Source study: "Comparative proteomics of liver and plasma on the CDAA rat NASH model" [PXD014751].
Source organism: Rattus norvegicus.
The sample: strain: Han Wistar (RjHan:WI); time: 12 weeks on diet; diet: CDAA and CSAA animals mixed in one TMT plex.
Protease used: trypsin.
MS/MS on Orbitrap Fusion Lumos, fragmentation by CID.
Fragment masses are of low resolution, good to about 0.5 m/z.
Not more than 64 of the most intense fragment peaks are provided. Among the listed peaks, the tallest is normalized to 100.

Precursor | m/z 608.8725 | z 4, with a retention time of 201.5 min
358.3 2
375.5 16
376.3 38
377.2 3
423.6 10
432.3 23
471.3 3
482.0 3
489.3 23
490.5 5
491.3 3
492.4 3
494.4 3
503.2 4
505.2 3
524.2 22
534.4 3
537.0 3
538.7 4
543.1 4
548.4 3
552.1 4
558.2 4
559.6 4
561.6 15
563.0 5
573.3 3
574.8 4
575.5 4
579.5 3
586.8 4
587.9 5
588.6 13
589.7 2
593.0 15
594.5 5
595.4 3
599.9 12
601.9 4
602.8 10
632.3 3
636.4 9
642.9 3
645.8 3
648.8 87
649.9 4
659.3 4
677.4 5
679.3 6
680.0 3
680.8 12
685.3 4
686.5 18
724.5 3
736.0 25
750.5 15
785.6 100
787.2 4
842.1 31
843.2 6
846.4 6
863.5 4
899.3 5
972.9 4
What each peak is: 358.3 (y1-H2O), 376.3 (y1), 377.2 (y1 M+1), 432.3 (y5 2+), 489.3 (y2), 636.4 (y3), 736.0 (b9 2+), 750.5 (y4), 785.6 (b10 2+), 842.1 (b11 2+), 863.5 (y5)
Likeliest peptide: (tmt)-K(tmt)LDILSNDLVINM(ox)LK(tmt) - near certain
Elemental formula: C101[13C]12H197N22[15N]3O30S
Calculated monoisotopic mass: 2431.4693 Da
Mass error: -3.4 ppm
Explained intensity: 41%
Protein match: Fructose-1,6-bisphosphatase 1 (Fbp1, P19112)
Protein positions: 73-87
Precursor neutral mass: 2431.461 Da
Order taken from the database: K1-L9